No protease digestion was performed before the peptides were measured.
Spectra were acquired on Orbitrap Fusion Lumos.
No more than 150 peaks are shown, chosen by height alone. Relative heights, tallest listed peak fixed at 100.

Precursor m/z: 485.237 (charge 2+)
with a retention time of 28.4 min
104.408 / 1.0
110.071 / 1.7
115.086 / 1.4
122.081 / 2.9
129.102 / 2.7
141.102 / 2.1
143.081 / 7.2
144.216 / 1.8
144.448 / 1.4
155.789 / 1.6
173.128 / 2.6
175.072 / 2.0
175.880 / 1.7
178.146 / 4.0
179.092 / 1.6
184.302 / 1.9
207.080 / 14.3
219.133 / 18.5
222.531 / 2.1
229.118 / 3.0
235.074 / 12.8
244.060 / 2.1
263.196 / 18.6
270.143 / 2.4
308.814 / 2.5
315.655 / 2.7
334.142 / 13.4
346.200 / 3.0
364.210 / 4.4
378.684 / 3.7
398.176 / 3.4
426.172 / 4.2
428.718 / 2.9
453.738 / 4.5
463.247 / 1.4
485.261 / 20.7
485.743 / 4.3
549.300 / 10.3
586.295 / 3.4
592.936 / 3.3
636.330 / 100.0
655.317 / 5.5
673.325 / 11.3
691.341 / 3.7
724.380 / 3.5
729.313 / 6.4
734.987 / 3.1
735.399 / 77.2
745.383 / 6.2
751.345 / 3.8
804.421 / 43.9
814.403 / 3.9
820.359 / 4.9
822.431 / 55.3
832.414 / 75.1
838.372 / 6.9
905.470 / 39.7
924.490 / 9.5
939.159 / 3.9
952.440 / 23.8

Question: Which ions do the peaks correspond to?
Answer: y6 = 636.33; y7 = 735.40; y8 = 822.43; y8-H2O = 804.42; y2 = 219.13; a2 = 207.08; b3 = 334.14; b2 = 235.07; y5 = 549.30; b8 = 838.37; b8-H2O = 820.36; b7 = 751.35; b3-CH4SO = 270.14; int(SS) = 175.07

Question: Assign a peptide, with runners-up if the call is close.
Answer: M(ox)SVSRSSSL
Certainty: near certain, 99%
Runners-up: -

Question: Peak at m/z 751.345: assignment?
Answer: m/z 751.345 is due to b7, that is, the first 7 residues (MSVSRSS), charge 1+.

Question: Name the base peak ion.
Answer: The ion y6 gives the peak at m/z 636.330; it corresponds to the last 6 residues (SRSSSL), charge 1+.

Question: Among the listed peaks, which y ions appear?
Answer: y2, y5, y6, y7 and y8.

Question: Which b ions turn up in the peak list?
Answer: b2, b3, b7 and b8.